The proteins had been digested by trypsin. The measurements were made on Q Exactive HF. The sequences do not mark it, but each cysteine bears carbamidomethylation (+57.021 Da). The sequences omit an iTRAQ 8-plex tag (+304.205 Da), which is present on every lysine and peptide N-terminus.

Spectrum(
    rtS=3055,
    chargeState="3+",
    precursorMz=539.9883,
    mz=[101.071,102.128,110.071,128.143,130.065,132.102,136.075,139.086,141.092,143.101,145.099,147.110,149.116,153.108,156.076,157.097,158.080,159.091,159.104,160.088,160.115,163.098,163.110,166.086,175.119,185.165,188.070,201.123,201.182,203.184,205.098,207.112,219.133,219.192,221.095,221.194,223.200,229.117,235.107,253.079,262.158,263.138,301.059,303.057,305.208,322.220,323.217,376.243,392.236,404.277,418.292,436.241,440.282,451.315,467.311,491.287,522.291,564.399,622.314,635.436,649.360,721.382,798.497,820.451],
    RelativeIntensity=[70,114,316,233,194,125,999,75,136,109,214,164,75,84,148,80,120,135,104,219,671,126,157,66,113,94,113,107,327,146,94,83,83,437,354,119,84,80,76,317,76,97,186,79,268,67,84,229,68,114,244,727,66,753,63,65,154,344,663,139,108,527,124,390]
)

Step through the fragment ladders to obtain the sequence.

Precursor m/z = 539.9883, charge = 3+, neutral mass = 1616.943 Da.

y series read C-terminus first; origin at water plus a proton (19.018):
y1 451.315: +432.297 = K(+304.21)
y2 564.399: +113.084 = L/I
y3 635.436: +71.037 = A
y4 798.497: +163.061 = Y
MH+ - last y ion: 819.45 = a gap (residues unknown)

b series, read from the N-terminus, beginning at a proton (1.007):
b1 376.243: +375.236 = A with the terminal +304.21
b3 622.314: +246.071 = possibly D + M (order not shown)
b4 721.382: +99.068 = V
b5 820.451: +99.069 = V

These singly charged ions give only part of the sequence: A(246.071 Da)VVYALK. L is written for L/I.

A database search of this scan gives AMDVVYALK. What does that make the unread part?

246.071: MD, 246.067 by calculation
Its calculated mass is 1616.942 Da, and the precursor gives 1616.943.

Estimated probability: 0.99
Fragment annotation:
136.075: immonium Y
376.243: b(1)
451.315: y(1)
564.399: y(2)
622.314: b(3)
635.436: y(3)
721.382: b(4)
798.497: y(4)
820.451: b(5)